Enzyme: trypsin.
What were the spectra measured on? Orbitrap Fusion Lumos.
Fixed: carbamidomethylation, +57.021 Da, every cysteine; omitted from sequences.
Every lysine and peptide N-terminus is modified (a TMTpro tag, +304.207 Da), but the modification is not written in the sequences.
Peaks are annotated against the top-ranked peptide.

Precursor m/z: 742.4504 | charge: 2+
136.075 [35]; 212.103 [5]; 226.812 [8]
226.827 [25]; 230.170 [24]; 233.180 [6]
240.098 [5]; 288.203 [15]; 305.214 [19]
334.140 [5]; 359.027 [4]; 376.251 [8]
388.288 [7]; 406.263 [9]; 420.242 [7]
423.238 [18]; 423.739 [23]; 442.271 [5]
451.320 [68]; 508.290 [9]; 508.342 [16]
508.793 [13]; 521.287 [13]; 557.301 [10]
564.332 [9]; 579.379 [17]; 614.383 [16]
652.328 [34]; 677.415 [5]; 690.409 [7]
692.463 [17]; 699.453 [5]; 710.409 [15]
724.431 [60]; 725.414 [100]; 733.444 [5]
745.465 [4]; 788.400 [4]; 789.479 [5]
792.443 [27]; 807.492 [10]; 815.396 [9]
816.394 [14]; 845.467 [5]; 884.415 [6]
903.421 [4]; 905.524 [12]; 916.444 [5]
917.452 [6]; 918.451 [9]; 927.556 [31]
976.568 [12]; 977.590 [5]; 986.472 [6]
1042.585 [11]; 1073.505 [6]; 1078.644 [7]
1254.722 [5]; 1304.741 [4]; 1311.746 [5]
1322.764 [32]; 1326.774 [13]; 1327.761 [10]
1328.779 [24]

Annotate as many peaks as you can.
451.32 -> y1 +K, 508.34 -> y2 +G, 579.38 -> y3 +A, 692.46 -> y4 +I, 807.49 -> y5 +D, 977.59 -> y7 +GI, 1078.64 -> y8 +T, 406.26 -> b1 +T, 564.33 -> b3 +TG, 677.42 -> b4 +I, 792.44 -> b5 +D, 905.52 -> b6 +I, 976.57 -> b7 +A, 789.48 -> y5-H2O, 733.44 -> prec-H2O 2+, 305.21 -> whole tag

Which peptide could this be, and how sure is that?
  TTGIDIAGK 99%

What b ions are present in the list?
b1, b3, b4, b5, b6 and b7.

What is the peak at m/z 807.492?
mz=807.492; ion=y5; description=the last 5 residues (DIAGK), charge 1+

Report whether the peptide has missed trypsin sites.
No missed cleavages.